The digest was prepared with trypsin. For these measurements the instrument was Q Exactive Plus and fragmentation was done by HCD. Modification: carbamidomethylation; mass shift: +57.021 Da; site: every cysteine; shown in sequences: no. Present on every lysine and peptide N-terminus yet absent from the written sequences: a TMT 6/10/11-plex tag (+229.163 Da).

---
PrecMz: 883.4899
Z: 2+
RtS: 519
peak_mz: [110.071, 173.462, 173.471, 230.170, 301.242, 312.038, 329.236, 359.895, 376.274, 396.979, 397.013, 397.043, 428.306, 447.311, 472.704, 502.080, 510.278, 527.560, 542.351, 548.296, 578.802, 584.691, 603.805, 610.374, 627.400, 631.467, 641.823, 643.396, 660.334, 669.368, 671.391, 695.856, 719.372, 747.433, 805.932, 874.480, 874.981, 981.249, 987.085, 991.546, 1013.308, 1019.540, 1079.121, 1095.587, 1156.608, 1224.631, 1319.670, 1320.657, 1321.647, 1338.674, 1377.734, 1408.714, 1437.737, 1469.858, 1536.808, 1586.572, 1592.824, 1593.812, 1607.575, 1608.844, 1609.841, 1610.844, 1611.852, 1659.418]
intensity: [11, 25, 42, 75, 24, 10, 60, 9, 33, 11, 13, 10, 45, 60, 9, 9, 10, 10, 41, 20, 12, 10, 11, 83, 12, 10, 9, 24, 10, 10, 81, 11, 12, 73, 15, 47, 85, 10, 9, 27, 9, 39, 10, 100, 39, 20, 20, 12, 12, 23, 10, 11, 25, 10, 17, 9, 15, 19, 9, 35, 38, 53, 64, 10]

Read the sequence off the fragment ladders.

The precursor ion (m/z 883.4899, charge 2+) has a neutral mass of 1764.965 Da.

y series, read from the C-terminus, starting from water plus a proton (19.018):
y1 376.274: +357.256 = K(+229.16)
y2 447.311: +71.037 = A
y3 610.374: +163.063 = Y
y4 747.433: +137.059 = H
y 1095.587: +348.154 = a gap, left open
y 1224.631: +129.044 = E
y 1338.674: +114.043 = N
y 1437.737: +99.063 = V
Remaining mass between the last y ion and MH+: 328.24 = V with the terminal +229.16

b ladder, read from the N-terminal end, beginning with a proton (1.007):
b1 329.236: +328.229 = V with the terminal +229.16
b2 428.306: +99.070 = V
b3 542.351: +114.045 = N
b4 671.391: +129.040 = E
b 1019.540: +348.149 = a gap, left open
b 1156.608: +137.068 = H
b 1319.670: +163.062 = Y
What remains between the final b ion and the whole peptide (MH+, less water)? 428.29 = maybe A + K(+229.16); order not shown

Result: VVNE<348.149>HYAK, incomplete where a mass is shown.

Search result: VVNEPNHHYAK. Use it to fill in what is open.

Gap 348.149 -> PNH (348.155)
Peptide mass: 1764.968 Da (calculated).

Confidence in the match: 99%
Matched peaks:
1095.587	y7
874.981	parent-NH3 2+
610.374	y3
671.391	b4
230.170	intact tag
747.433	y4
329.236	b1
447.311	y2
874.480	parent-H2O 2+
428.306	b2
542.351	b3
1156.608	b8
1019.540	b7
376.274	y1
991.546	a7
1437.737	y10
643.396	a4
301.242	a1
1338.674	y9
548.296	y7 2+
1224.631	y8
1319.670	b9
1321.647	y9-NH3
578.802	b8 2+
1320.657	y9-H2O
719.372	y10 2+
110.071	immonium H
603.805	y8-H2O 2+
695.856	b10 2+
660.334	b9 2+
510.278	b7 2+